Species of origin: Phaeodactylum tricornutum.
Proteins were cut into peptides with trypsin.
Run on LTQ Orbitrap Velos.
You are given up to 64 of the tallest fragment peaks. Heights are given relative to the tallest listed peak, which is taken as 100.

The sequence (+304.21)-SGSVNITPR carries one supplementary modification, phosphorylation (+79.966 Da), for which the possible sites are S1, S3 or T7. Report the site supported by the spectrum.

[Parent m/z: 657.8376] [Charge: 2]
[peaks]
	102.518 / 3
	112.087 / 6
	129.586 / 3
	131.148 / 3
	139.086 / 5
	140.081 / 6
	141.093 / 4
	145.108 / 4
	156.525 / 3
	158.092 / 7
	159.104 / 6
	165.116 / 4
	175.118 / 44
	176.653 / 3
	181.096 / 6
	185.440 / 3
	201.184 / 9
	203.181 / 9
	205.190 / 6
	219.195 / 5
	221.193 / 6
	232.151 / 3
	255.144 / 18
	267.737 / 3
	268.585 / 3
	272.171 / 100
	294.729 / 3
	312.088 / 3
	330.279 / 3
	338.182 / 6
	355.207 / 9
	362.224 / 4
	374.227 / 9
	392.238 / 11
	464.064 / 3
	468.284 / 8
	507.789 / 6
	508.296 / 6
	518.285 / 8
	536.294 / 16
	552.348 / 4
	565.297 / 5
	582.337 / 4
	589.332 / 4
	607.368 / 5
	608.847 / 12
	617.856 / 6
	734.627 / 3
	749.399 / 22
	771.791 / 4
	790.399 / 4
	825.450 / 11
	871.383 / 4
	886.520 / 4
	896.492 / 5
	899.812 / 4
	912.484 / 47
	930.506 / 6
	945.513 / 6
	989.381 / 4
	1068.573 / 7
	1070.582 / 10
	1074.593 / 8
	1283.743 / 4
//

The modification is located at T7, i.e. (+304.21)-SGSVNIT(+79.97)PR. Modification at T7 explains b3+ at 536.294 and b5+ at 749.399; modification at S3 does not. What is seen for b1+ at 392.238, b3+ at 536.294 and b5+ at 749.399 fits T7 and does not fit S1.

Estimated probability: 0.99
Fragment assignments: 112.087: immonium R-NH3, 158.092: y1-NH3+, 175.118: y1+, 255.144: y2-NH3+, 272.171: y2+, 355.207: y3-H3PO4+, 392.238: b1+, 468.284: y4-H3PO4+, 508.296: a3+, 518.285: b3-H2O+, 536.294: b3+, 582.337: y5-H3PO4+, 608.847: p-H3PO4++, 749.399: b5+, 825.450: y8-H3PO4+, 945.513: b7-H3PO4+